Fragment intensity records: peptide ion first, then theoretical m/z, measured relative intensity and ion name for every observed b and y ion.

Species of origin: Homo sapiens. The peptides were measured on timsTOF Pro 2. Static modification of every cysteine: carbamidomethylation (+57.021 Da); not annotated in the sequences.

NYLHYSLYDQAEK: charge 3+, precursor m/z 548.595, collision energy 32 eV
347.193 : 0.55 = y3
528.257 : 0.70 = b4
590.278 : 1.00 = y5
753.341 : 0.65 = y6
866.425 : 0.98 = y7
1253.580 : 0.34 = y10

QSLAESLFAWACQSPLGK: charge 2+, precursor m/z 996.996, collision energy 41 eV
400.219 : 0.74 = b4
414.271 : 0.81 = y4
501.303 : 0.28 = y5
529.262 : 0.80 = b5
616.294 : 0.76 = b6
629.362 : 0.31 = y6
729.378 : 0.45 = b7
789.392 : 1.00 = y7
860.429 : 0.84 = y8
876.446 : 0.22 = b8
947.483 : 0.89 = b9
1046.509 : 0.56 = y9
1117.546 : 0.39 = y10
1264.614 : 0.14 = y11
1464.730 : 0.58 = y13
1492.689 : 0.29 = b13
1664.810 : 0.11 = y15

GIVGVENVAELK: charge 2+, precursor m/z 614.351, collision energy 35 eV
260.197 : 0.20 = y2
270.181 : 0.22 = b3
327.203 : 0.19 = b4
389.239 : 0.59 = y3
460.277 : 0.66 = y4
559.345 : 0.19 = y5
669.357 : 0.07 = b7
673.388 : 0.24 = y6
768.425 : 0.18 = b8
802.430 : 0.59 = y7
901.499 : 0.20 = y8
958.520 : 1.00 = y9
968.505 : 0.14 = b10
1057.589 : 0.16 = y10

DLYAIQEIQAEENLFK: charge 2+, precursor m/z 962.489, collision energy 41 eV
294.181 : 0.33 = y2
392.182 : 1.00 = b3
463.219 : 0.79 = b4
521.308 : 0.82 = y4
576.303 : 0.41 = b5
650.351 : 0.63 = y5
704.361 : 0.17 = b6
779.393 : 0.42 = y6
833.404 : 0.56 = b7
850.430 : 0.64 = y7
946.488 : 0.43 = b8
978.489 : 0.53 = y8
1074.547 : 0.16 = b9
1091.573 : 0.63 = y9
1220.616 : 0.29 = y10
1348.674 : 0.25 = y11
1461.758 : 0.07 = y12

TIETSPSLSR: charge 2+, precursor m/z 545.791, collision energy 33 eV
344.182 : 0.38 = b3
375.235 : 0.62 = y3
559.320 : 1.00 = y5
629.314 : 0.49 = b6
646.352 : 0.43 = y6
747.400 : 0.69 = y7
876.442 : 0.73 = y8
989.526 : 0.68 = y9

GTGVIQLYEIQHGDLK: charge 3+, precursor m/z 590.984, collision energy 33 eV
260.197 : 0.78 = y2
432.245 : 0.58 = y4
551.780 : 0.60 = y9++
569.304 : 1.00 = y5
672.351 : 0.89 = y11++
697.363 : 0.53 = y6
728.893 : 0.21 = y12++
806.938 : 0.50 = y14++
810.447 : 0.19 = y7
939.489 : 0.19 = y8
1102.553 : 0.48 = y9
1215.637 : 0.58 = y10
1343.695 : 0.55 = y11

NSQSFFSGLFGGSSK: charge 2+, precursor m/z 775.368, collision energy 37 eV
234.145 : 0.38 = y2
321.177 : 0.35 = y3
330.141 : 0.47 = b3
378.198 : 0.91 = y4
417.173 : 0.38 = b4
435.220 : 0.51 = y5
564.241 : 0.29 = b5
582.288 : 1.00 = y6
695.372 : 0.29 = y7
711.310 : 0.42 = b6
752.394 : 0.74 = y8
839.426 : 0.66 = y9
968.447 : 0.36 = b9
986.494 : 0.91 = y10
1133.563 : 0.41 = y11
1220.595 : 0.85 = y12
1348.653 : 0.23 = y13

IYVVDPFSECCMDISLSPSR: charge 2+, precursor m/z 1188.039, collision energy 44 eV
277.155 : 0.75 = b2
359.204 : 0.36 = y3
376.223 : 1.00 = b3
446.236 : 0.65 = y4
475.292 : 0.41 = b4
590.318 : 0.55 = b5
646.352 : 0.30 = y6
687.371 : 0.50 = b6
759.436 : 0.44 = y7
874.463 : 0.35 = y8
921.472 : 0.21 = b8
1325.565 : 0.46 = y11

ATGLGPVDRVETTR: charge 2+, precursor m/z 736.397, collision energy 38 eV
377.214 : 1.00 = y3
506.257 : 0.69 = y4
605.325 : 0.76 = y5
711.367 : 0.73 = b8
1129.596 : 0.59 = y10

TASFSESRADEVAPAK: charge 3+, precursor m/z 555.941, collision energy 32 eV
315.203 : 0.89 = y3
386.240 : 0.36 = y4
485.308 : 0.38 = y5
522.278 : 0.62 = y10++
586.799 : 0.53 = y11++
614.351 : 0.34 = y6
630.315 : 0.88 = y12++
703.849 : 1.00 = y13++
729.378 : 0.19 = y7
747.365 : 0.60 = y14++
760.355 : 0.38 = b15++
782.884 : 0.46 = y15++
1259.623 : 0.25 = y12

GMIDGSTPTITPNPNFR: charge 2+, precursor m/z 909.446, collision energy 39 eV
302.153 : 0.27 = b3
322.187 : 0.48 = y2
417.180 : 0.34 = b4
474.202 : 0.19 = b5
533.283 : 0.39 = y4
561.234 : 0.31 = b6
647.326 : 0.48 = y5
662.281 : 0.61 = b7
744.379 : 1.00 = y6
845.426 : 0.47 = y7
860.382 : 0.25 = b9
958.510 : 0.06 = y8
973.466 : 0.30 = b10
1059.558 : 0.12 = y9
1074.514 : 0.34 = b11
1156.611 : 0.37 = y10
1171.566 : 0.34 = b12
1257.659 : 0.25 = y11
1344.691 : 0.17 = y12
1401.712 : 0.28 = y13
1516.739 : 0.41 = y14

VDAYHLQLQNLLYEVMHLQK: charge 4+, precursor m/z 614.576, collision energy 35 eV
275.171 : 0.55 = y2
388.255 : 0.49 = y3
414.206 : 0.63 = b7++
449.203 : 0.21 = b4
525.314 : 0.57 = y4
586.262 : 0.52 = b5
591.799 : 0.54 = b10++
637.352 : 0.47 = y10++
648.341 : 0.06 = b11++
656.355 : 1.00 = y5
699.346 : 0.37 = b6
755.423 : 0.60 = y6
827.405 : 0.31 = b7
884.466 : 0.35 = y7
940.489 : 0.43 = b8
1047.529 : 0.43 = y8
1068.547 : 0.15 = b9
1160.613 : 0.32 = y9
1178.609 : 0.21 = y19++
1182.590 : 0.33 = b10

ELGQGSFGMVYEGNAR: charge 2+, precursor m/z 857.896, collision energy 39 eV
417.220 : 0.78 = y4
485.235 : 1.00 = b5
709.326 : 0.75 = y6
808.395 : 0.68 = y7
907.398 : 0.75 = b9
996.457 : 0.57 = y9
1006.466 : 0.64 = b10
1169.530 : 0.53 = b11